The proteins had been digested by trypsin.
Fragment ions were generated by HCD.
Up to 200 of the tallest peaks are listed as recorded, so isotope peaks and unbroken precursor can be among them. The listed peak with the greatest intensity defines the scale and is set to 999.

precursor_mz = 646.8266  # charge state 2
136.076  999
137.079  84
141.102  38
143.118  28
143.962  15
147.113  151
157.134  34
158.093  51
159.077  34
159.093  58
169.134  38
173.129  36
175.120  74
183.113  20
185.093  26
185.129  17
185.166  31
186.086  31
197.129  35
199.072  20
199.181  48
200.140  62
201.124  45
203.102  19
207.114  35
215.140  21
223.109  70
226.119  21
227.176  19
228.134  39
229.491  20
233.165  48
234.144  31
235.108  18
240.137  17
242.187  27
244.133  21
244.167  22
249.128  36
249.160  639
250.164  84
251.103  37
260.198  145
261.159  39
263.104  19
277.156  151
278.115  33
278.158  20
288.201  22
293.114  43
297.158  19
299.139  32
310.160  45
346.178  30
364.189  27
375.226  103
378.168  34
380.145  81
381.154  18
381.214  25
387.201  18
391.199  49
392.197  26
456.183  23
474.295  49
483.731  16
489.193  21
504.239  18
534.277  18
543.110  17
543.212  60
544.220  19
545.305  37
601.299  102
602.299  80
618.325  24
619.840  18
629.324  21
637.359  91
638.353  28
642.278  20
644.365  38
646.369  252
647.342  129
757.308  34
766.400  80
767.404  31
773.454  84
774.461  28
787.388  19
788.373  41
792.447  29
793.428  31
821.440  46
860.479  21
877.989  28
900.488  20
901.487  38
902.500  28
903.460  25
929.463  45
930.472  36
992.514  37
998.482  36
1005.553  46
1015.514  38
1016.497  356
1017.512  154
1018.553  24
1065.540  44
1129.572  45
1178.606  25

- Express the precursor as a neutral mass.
  By the relation M = (m/z − 1.00728) × 2, M is 1291.639 Da.

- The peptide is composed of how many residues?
  Length: 10 residues.

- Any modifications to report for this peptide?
  None.

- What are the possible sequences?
  1) YLSYEYVDLK	very high

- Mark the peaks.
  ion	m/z
y1+ +K	147.113
y2+ +L	260.198
y3+ +D	375.226
y4+ +V	474.295
y5+ +Y	637.359
y6+ +E	766.400
y7+ +Y	929.463
y8+ +S	1016.497
y9+ +L	1129.572
b2+ +YL	277.156
b3+ +S	364.189
y2-H2O+	242.187
y8-H2O+	998.482
b3-H2O+	346.178
a2+	249.160
LS-CO internal	173.129
LS-H2O internal	183.113
LS internal	201.124
SY-CO internal	223.109
SY internal	251.103
YE internal	293.114
YVD internal	378.168
SYE internal	380.145
SYEY internal	543.212
Imm-Y	136.076
Imm-Y isotope	137.079
a2+ isotope	250.164
b2+ isotope	278.158
SYEY internal isotope	544.220
y6+ isotope	767.404
y7+ isotope	930.472

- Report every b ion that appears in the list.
  b2 and b3.

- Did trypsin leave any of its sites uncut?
  None were missed.